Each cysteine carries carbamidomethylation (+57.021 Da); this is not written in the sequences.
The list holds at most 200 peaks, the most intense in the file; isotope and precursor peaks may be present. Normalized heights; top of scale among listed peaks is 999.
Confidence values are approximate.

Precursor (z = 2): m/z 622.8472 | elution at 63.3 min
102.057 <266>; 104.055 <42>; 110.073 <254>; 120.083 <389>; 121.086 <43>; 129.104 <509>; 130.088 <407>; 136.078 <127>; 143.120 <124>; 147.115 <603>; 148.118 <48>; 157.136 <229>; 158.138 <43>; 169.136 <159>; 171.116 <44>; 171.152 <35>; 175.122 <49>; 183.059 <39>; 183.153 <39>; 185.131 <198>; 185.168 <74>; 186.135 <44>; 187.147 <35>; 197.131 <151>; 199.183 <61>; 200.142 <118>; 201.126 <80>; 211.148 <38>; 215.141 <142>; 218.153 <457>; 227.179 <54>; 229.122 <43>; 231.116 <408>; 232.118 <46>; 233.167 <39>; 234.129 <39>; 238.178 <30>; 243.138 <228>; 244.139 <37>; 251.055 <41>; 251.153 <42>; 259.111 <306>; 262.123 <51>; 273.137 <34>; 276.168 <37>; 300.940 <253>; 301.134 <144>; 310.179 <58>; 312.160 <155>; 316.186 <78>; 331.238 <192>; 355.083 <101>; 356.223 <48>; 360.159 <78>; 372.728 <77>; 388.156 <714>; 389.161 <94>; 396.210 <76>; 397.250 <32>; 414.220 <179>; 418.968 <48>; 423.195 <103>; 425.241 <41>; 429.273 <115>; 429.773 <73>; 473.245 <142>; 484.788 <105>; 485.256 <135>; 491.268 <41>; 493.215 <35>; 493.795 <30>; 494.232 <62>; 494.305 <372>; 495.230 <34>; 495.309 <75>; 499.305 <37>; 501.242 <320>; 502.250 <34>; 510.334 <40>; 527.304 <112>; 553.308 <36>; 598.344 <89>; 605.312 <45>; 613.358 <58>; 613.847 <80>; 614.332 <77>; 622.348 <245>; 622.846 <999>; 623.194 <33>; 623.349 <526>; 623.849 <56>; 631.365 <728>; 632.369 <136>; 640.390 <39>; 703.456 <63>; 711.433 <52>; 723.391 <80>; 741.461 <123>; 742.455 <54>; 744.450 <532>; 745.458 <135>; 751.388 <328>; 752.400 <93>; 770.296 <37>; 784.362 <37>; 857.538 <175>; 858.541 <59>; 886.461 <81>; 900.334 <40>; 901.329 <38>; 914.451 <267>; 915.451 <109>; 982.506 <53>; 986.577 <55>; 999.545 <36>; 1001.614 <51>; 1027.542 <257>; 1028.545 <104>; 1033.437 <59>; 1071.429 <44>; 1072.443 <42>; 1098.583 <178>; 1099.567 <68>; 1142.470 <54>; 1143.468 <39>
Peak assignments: 102.057 is Imm-E; 110.073 is Imm-H; 120.083 is Imm-F; 121.086 is Imm-F 13C; 129.104 is y_1-H2O; 130.088 is y_1-NH3; 136.078 is Imm-Y; 147.115 is y_1; 148.118 is y_1 13C; 157.136 is internal LA-CO; 158.138 is internal LA-CO 13C; 185.131 is internal LA; 186.135 is internal LA 13C; 199.183 is internal LL-CO; 200.142 is y_2-H2O; 201.126 is y_2-NH3; 215.141 is internal EL-CO; 218.153 is y_2; 227.179 is internal LL; 231.116 is a_2; 232.118 is a_2 13C; 243.138 is internal EL; 244.139 is internal EL 13C; 251.153 is internal LH; 259.111 is b_2; 273.137 is internal HY-CO; 301.134 is internal HY; 316.186 is y_5++; 331.238 is y_3; 356.223 is internal ELL; 360.159 is a_3; 372.728 is y_6++; 388.156 is b_3; 389.161 is b_3 13C; 414.220 is internal LHY; 429.273 is y_7++; 429.773 is y_7++ 13C; 473.245 is a_4; 484.788 is y_8-H2O++; 485.256 is internal HYLA; 493.795 is y_8++; 494.305 is y_4; 495.309 is y_4 13C; 501.242 is b_4; 502.250 is b_4 13C; 527.304 is internal LLHY; 613.847 is p-H2O++; 614.332 is p-NH3++; 622.846 is p++; 623.349 is p++ 13C; 623.849 is p++ 13C2; 631.365 is y_5; 632.369 is y_5 13C; 723.391 is a_6; 744.450 is y_6; 745.458 is y_6 13C; 751.388 is b_6; 857.538 is y_7; 858.541 is y_7 13C; 886.461 is a_7; 914.451 is b_7; 915.451 is b_7 13C; 986.577 is y_8; 999.545 is a_8; 1027.542 is b_8; 1028.545 is b_8 13C; 1098.583 is b_9
Leading candidate: (pyro)-EFELLHYLAK
Conf.: moderate

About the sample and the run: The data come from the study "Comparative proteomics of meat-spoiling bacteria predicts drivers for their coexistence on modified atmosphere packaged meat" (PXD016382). Sample conditions: material: bacterial cells; medium: meat simulation medium; time: exponential growth phase. Proteins were digested with trypsin. Acquisition details: instrument Q Exactive HF-X, fragmentation HCD.